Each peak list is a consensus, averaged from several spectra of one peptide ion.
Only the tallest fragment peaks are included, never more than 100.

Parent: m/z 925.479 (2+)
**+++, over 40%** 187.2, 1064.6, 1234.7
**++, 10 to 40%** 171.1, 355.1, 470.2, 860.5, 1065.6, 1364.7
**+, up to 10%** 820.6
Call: AVGEEMGIGFLGLGFQPK (confidence 60%)
Interpreted peaks: {"y13": 1364.7, "b2": 171.1, "y3-NH3": 355.1}

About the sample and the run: The sample originates from Zea mays. Fragmentation was done with HCD. Low-resolution MS/MS; allow 0.5 m/z on fragment masses.